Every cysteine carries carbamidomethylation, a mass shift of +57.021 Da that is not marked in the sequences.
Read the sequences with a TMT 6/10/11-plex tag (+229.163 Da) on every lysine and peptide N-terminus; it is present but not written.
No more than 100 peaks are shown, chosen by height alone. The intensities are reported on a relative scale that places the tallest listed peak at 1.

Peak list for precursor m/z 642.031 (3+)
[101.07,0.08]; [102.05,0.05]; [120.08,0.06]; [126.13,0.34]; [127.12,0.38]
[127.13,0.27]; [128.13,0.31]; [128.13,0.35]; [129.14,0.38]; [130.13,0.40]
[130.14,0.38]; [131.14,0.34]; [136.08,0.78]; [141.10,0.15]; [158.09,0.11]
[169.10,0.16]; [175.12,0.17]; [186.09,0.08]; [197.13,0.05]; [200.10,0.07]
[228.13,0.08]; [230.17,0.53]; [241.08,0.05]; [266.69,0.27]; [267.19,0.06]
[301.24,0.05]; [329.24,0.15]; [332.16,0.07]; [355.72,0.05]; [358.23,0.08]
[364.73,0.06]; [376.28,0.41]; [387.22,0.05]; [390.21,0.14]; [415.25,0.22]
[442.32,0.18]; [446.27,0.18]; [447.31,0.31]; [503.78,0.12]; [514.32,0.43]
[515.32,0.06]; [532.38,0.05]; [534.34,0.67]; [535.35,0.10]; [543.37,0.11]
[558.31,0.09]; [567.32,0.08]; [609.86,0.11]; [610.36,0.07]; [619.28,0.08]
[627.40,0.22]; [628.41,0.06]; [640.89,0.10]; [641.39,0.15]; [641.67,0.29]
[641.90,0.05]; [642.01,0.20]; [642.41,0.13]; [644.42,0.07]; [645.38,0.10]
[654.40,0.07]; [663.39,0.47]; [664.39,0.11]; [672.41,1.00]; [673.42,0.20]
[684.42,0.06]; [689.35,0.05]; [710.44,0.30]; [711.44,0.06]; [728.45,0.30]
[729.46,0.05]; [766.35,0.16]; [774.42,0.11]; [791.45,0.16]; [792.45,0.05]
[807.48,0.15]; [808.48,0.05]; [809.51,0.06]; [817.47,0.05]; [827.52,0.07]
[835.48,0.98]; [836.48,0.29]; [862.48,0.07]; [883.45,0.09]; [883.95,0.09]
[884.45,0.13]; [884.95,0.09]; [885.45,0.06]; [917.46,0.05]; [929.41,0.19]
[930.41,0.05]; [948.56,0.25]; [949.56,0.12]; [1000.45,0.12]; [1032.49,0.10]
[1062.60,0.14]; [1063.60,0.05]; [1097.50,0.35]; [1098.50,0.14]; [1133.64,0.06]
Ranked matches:
#1 VITEYLNAQESAK | confident
Matched intensity: 63% | Bonds covered: 12 of 12 | Protein: Staphylococcal nuclease domain-containing protein 1 (Snd1, Q66X93) | Organism: Rattus norvegicus | Residues the ladder does not order: none
Annotated peaks:
376.28 → y1
447.31 → y2
534.34 → y3
663.39 → y4
791.45 → y5
862.48 → y6
329.24 → b1
442.32 → b2
543.37 → b3
672.41 → b4
835.48 → b5
948.56 → b6
1062.60 → b7
1133.64 → b8
645.38 → y4-H2O
774.42 → y5-NH3
387.22 → y5-H2O++
654.40 → b4-H2O
817.47 → b5-H2O
301.24 → a1
644.42 → a4
807.48 → a5
158.09 → internal NA-CO
186.09 → internal NA
200.10 → internal AQ
228.13 → internal LN
101.07 → immonium Q
102.05 → immonium E
136.08 → immonium Y
230.17 → intact tag
126.13 → reporter ion
127.12 → reporter ion
127.13 → reporter ion
128.13 → reporter ion
128.13 → reporter ion
129.14 → reporter ion
130.13 → reporter ion
130.14 → reporter ion
131.14 → reporter ion
535.35 → y3 13C
664.39 → y4 13C
673.42 → b4 13C
792.45 → y5 13C
808.48 → a5 13C
836.48 → b5 13C
949.56 → b6 13C
1063.60 → b7 13C

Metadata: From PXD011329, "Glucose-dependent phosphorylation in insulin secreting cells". The specimen is from Rattus norvegicus. Experimental condition: strain: INS-1E; material: cell lysate; medium: Krebs-Ringer bicarbonate HEPES buffer; multiplexed conditions: high glucose 16.7 mM and low glucose 2.5 mM at 5, 30 and 60 min. Proteins were cut into peptides with trypsin. Instrument | LTQ Orbitrap Elite.